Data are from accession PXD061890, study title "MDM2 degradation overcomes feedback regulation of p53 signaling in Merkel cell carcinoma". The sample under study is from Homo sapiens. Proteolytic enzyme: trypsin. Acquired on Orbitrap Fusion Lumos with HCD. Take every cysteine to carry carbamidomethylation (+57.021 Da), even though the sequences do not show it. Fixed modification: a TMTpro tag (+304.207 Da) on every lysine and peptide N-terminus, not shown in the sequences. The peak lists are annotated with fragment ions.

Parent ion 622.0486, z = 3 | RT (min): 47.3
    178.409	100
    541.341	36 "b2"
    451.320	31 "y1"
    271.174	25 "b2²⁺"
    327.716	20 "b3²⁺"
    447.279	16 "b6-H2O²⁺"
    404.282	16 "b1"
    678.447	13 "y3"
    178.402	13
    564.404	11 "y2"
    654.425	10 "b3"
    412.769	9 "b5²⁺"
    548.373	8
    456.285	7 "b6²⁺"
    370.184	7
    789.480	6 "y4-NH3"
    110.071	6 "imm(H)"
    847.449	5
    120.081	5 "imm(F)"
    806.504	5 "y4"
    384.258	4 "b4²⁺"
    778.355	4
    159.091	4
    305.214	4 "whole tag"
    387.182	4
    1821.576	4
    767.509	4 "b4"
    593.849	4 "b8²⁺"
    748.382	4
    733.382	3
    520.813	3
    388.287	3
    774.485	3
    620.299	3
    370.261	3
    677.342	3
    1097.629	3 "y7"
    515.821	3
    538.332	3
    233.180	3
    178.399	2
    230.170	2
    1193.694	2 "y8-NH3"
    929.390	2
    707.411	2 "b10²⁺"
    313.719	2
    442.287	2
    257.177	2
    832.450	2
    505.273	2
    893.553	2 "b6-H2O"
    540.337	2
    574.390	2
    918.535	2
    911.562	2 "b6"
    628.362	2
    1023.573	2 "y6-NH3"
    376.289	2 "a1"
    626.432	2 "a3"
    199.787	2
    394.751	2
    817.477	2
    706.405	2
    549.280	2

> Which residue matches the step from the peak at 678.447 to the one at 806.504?
The step is 128.057; glutamine (Q) has residue mass 128.059 and matches it.

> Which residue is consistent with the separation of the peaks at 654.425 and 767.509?
Taking the difference yields 113.084, in agreement with leucine or isoleucine (L/I), residue mass 113.084.

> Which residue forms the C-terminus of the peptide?
Lysine, written K.

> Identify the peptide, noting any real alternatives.
VHILGSFQNIK
Confidence: very high, 99%

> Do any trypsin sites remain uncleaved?
No.

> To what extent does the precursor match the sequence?
Computed m/z 622.0482, giving +0.7 ppm error.

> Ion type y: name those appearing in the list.
y1, y2, y3, y4 and y7.

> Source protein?
RNA-binding protein PNO1 (PNO1, Q9NRX1), residues 209 to 219.